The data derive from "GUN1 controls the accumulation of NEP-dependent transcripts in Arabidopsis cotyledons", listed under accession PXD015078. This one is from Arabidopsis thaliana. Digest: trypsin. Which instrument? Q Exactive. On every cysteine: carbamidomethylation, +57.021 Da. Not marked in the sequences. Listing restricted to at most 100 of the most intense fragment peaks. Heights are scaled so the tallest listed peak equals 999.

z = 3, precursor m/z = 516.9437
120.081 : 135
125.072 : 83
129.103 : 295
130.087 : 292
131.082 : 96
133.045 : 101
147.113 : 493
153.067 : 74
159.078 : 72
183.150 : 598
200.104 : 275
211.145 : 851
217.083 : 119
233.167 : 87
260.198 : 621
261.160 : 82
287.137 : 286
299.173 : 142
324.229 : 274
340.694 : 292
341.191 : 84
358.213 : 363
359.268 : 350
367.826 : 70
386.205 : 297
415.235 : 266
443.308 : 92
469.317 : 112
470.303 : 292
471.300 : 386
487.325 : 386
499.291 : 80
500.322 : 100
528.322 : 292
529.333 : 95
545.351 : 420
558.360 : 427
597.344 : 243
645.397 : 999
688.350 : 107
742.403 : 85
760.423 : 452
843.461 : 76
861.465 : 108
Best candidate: LPLFGCTDSAQVLK
Confidence: 99%
Modifications: only the fixed ones | Formula: C69H113N17O21S | Intensity explained: 87% | Cleavages seen: 12 of 13 | Neutral mass: 1547.809 Da
Explained peaks: 120.08 = immonium F | 129.10 = y(1)-H2O | 130.09 = y(1)-NH3 | 131.08 = internal SA-CO | 133.05 = immonium C(cam) | 147.11 = y(1) | 159.08 = internal SA | 183.15 = a(2) | 200.10 = internal AQ | 211.15 = b(2) | 217.08 = internal TD | 233.17 = internal LF-CO | 260.20 = y(2) | 261.16 = internal LF | 287.14 = internal SAQ | 299.17 = internal AQV | 324.23 = b(3) | 358.21 = internal PLF | 359.27 = y(3) | 386.21 = internal SAQV | 415.24 = internal PLFG | 469.32 = y(4)-H2O | 470.30 = y(4)-NH3 | 471.30 = b(4) | 487.33 = y(4) | 500.32 = a(5) | 528.32 = b(5) | 558.36 = y(5) | 645.40 = y(6) | 688.35 = b(6) | 742.40 = y(7)-H2O | 760.42 = y(7) | 843.46 = y(8)-H2O | 861.47 = y(8)